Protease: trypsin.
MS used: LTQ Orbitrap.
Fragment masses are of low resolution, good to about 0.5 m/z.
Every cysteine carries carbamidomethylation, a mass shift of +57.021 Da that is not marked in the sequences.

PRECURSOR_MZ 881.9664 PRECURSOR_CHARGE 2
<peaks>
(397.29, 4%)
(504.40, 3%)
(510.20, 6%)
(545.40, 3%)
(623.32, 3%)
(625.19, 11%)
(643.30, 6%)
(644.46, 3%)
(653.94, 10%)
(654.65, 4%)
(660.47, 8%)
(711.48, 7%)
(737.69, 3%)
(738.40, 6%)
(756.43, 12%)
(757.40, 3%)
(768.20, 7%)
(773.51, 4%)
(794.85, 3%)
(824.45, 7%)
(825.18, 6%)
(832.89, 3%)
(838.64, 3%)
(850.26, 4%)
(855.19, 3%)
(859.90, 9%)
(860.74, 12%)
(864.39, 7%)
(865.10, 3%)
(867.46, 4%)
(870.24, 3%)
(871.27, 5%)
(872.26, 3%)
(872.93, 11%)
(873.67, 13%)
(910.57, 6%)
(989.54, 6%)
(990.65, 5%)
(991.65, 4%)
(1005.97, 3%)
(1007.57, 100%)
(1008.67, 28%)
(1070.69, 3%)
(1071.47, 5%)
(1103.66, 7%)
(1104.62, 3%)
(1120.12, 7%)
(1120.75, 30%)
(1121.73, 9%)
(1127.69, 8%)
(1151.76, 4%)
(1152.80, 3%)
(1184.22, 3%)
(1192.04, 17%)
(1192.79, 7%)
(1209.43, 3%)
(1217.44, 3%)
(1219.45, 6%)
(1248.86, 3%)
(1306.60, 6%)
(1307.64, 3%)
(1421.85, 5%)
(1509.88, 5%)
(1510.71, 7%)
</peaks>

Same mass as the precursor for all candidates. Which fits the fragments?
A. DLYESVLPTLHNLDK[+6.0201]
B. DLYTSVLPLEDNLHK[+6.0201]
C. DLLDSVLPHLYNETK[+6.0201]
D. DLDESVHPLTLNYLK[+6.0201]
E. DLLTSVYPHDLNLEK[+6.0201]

DLLDSVLPHLYNETK[+6.0201], listed as C. Matched fragment ions of the b and y series: 2 for A, 2 for B, 18 for C, 5 for D and 6 for E.

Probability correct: 99%
Ion assignments:
504.40: y8++
625.19: b6-H2O or b11-H2O++
653.94: y11++
660.47: y5
711.48: y12++
738.40: b7-H2O
756.43: b7
757.40: b7 13C
773.51: y6
824.45: y14++
872.93: precursor-H2O++
910.57: y7
989.54: y8-H2O
1007.57: y8
1008.67: y8 13C
1120.75: y9
1121.73: y9 13C
1421.85: y12
1509.88: b13